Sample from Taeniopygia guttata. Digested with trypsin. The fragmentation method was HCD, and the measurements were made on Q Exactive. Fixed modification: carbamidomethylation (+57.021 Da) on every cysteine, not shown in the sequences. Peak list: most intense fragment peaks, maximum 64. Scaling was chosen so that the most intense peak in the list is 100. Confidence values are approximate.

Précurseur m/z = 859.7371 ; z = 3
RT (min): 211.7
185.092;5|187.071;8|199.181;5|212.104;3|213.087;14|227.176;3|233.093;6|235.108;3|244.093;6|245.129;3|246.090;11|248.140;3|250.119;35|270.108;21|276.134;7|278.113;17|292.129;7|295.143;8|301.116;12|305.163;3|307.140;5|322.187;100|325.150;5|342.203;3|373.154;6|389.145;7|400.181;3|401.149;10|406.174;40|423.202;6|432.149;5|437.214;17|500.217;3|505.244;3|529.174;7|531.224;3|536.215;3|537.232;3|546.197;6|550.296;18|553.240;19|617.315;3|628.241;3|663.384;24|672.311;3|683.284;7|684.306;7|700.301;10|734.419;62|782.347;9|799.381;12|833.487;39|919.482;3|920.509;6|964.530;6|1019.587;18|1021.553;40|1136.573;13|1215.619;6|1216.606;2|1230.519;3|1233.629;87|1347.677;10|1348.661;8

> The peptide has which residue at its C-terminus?
Residue: arginine (R).

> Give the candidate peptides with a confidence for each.
1. NYQFFVGENMNPDGMVALLDFR, probability 99%

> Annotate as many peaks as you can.
322.187: y2, 437.214: y3, 550.296: y4, 663.384: y5, 734.419: y6, 833.487: y7, 964.530: y8, 1021.553: y9, 1136.573: y10, 1233.629: y11, 617.315: y11++, 1347.677: y12, 278.113: b2, 406.174: b3, 553.240: b4, 700.301: b5, 799.381: b6, 1230.519: b10, 305.163: y2-NH3, 1215.619: y11-H2O, 1216.606: y11-NH3, 389.145: b3-NH3, 536.215: b4-NH3, 683.284: b5-NH3, 782.347: b6-NH3, 250.119: a2, 672.311: a5, 185.092: int(PD-CO), 187.071: int(GE), 199.181: int(LL-CO), 212.104: int(NP), 213.087: int(PD), 227.176: int(LL), 244.093: int(EN), 246.090: int(NM), 248.140: int(QF-CO), 270.108: int(PDG), 276.134: int(QF), 292.129: int(YQ), 295.143: int(FF), 301.116: int(GEN), 342.203: int(LLD), 400.181: int(VGEN), 401.149: int(PDGM), 423.202: int(QFF), 500.217: int(PDGMV)

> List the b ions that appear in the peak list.
b2, b3, b4, b5, b6 and b10.

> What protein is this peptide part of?
Tumor protein, translationally-controlled 1 (TPT1, A0A674GUS9), residues 127 to 148.

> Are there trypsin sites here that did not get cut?
Missed sites: 0.